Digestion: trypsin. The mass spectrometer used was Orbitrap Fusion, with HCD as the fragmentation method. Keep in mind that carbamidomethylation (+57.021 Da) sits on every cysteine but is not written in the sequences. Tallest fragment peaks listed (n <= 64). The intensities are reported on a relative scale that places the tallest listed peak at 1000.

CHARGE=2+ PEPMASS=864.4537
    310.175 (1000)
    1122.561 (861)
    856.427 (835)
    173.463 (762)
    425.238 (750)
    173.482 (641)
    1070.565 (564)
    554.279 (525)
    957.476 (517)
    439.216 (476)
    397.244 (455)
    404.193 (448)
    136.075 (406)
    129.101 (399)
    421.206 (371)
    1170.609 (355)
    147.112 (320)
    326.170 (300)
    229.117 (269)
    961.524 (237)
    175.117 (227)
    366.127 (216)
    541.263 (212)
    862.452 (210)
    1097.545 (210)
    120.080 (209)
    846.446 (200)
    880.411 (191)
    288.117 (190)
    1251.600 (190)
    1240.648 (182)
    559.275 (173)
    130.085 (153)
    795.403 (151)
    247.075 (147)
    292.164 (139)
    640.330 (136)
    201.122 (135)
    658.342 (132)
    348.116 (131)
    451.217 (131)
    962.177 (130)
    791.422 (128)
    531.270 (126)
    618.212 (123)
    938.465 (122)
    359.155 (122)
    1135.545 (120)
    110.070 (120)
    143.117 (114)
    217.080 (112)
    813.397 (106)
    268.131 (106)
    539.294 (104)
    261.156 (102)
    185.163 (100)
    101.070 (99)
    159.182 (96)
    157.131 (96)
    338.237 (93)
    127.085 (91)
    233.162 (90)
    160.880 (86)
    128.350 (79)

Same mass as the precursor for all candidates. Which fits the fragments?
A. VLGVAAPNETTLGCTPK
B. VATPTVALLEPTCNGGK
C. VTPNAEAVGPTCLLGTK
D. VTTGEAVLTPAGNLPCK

The answer is D. b and y ions with a match: 1 for A, 2 for B, 2 for C and 9 for D.

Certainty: 0.99
Annotated peaks: 147.11 [y1], 404.19 [y3], 856.43 [y8], 957.48 [y9], 1070.57 [y10], 1240.65 [y12], 201.12 [b2], 559.28 [b6], 658.34 [b7], 129.10 [y1-H2O], 130.09 [y1-NH3], 541.26 [b6-H2O], 640.33 [b7-H2O], 531.27 [a6], 288.12 [TGE internal], 359.16 [TGEA internal]